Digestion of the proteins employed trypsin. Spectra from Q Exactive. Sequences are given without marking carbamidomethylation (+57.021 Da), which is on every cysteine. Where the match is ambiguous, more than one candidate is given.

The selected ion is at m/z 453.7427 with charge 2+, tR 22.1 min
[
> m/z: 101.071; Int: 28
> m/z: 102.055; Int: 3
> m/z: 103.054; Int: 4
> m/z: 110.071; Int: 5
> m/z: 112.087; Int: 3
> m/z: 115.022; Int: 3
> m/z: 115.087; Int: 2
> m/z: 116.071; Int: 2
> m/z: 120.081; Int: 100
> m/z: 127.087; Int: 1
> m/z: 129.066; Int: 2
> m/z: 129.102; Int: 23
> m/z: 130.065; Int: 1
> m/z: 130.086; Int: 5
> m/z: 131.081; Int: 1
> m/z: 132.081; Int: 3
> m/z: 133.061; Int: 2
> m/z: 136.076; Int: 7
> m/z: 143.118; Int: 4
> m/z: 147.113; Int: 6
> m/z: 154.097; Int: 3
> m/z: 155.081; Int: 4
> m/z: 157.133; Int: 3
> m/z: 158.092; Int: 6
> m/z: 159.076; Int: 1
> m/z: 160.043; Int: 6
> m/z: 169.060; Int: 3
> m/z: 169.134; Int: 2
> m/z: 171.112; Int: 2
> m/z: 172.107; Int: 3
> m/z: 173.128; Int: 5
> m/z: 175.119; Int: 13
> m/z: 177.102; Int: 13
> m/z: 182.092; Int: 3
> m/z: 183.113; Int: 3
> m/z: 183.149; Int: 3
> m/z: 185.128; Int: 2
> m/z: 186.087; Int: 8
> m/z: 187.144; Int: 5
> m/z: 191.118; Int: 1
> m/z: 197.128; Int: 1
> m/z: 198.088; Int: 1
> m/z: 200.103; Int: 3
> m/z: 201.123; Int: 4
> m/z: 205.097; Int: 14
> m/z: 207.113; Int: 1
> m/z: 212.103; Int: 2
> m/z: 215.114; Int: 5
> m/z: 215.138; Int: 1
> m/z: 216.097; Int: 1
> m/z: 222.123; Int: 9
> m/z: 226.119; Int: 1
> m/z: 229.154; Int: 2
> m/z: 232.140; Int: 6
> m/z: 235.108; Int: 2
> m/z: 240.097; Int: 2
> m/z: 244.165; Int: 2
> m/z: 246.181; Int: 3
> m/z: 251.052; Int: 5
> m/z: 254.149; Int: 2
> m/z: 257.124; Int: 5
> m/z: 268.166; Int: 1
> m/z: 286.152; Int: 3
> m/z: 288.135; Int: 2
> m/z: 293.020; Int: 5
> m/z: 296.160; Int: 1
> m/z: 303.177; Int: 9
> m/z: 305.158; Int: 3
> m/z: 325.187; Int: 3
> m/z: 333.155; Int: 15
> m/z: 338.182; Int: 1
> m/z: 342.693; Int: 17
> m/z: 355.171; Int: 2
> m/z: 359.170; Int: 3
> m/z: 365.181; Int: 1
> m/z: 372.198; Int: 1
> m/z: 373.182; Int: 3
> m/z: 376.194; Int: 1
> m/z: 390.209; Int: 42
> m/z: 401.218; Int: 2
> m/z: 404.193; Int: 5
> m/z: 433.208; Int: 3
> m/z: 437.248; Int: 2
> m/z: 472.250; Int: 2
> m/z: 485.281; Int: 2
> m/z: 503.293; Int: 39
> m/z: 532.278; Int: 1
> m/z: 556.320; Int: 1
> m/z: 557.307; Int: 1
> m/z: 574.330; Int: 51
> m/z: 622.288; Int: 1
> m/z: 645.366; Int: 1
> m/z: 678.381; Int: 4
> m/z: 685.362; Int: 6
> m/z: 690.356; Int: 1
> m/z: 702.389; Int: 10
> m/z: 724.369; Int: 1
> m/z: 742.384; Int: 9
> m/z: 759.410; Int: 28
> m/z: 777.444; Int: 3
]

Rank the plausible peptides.
FGQALSAGR
ID confidence: 99%
Alternative assignments: n/a

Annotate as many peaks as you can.
- 101.071: Imm-Q
- 112.087: Imm-R-NH3
- 120.081: Imm-F
- 129.066: int AG
- 131.081: int SA-CO
- 157.133: int AL-CO
- 158.092: y1-NH3+
- 159.076: int SA
- 172.107: int QA-CO
- 173.128: int LS-CO
- 175.119: y1+
- 177.102: a2+
- 183.113: int LS-H2O
- 185.128: int AL
- 186.087: int GQ
- 198.088: int SAG-H2O
- 200.103: int QA
- 201.123: int LS
- 205.097: b2+
- 215.114: y2-NH3+
- 216.097: int SAG
- 232.140: y2+
- 257.124: int GQA
- 286.152: y3-NH3+
- 303.177: y3+
- 305.158: a3+
- 333.155: b3+
- 342.693: y7-H2O++
- 372.198: y4-H2O+
- 373.182: y4-NH3+
- 390.209: y4+
- 404.193: b4+
- 485.281: y5-H2O+
- 503.293: y5+
- 556.320: y6-H2O+
- 557.307: y6-NH3+
- 574.330: y6+
- 685.362: y7-NH3+
- 702.389: y7+
- 742.384: y8-NH3+
- 759.410: y8+

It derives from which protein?
Bifunctional aspartokinase/homoserine dehydrogenase 1, chloroplastic-like (LOC104249651, A0A1U7YK17, Nicotiana sylvestris), residues 476 to 484; number of other genes with the same peptide: 5.

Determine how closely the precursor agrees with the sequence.
theoretical_mz=453.7432; error=-1.2 ppm.

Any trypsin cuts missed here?
Missed cleavages: none.